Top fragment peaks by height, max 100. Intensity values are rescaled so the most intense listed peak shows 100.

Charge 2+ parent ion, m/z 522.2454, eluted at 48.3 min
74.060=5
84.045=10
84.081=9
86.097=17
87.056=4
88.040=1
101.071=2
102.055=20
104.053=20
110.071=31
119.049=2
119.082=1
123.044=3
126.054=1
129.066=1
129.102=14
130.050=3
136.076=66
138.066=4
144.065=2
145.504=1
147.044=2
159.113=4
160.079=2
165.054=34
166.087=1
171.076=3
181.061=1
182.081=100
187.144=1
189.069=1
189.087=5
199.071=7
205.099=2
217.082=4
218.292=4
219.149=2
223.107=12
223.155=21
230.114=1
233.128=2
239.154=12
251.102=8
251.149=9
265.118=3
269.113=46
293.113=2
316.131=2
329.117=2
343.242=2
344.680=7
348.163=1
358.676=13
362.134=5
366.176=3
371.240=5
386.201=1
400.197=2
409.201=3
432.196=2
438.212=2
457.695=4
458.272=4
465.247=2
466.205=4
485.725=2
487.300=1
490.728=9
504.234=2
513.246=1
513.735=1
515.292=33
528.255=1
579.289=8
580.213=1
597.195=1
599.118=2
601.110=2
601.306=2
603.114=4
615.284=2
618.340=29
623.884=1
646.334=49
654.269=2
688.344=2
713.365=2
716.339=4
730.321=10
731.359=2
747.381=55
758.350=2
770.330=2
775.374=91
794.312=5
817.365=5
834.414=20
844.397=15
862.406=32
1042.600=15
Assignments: y1 182.081, b7 775.374, Y immonium 136.076, a7 747.381, b6 646.334, y2 269.113, b5 515.292, b8 862.406, a6 618.340, a8 834.414, E immonium 102.055, M immonium 104.053, L/I immonium 86.097, b8-H2O 844.397, E-H2O immonium 84.045, y2-H2O 251.102, internal ES-H2O 199.071, T immonium 74.060, internal ES-CO 189.087, b3 371.240, b4 458.272, internal ES 217.082, b7-NH3 758.350, a3 343.242, prec-NH3²⁺ 513.735, a5 487.300, internal GM 189.069
Putative peptide: RTLSGMESY
Confidence in the match: 0.99
Elemental formula: C43H70N12O16S
Mass error: +0.9 ppm
Matched intensity: 66%
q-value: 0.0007
Precursor neutral mass: 1042.476 Da
Further peaks fit a co-eluting peptide: HIDVGGHM[Oxidation]Y/2 at m/z 522.73, with b2 251.149, y2 329.117, b3 366.176, b4 465.247, b6 579.289, y7 794.312

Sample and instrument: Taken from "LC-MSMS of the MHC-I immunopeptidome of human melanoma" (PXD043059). Organism of origin: Homo sapiens. Sample details: extract: MHC class I immunoprecipitated peptides. Enzyme field: none; sample not digested. What were the spectra measured on? orbitrap.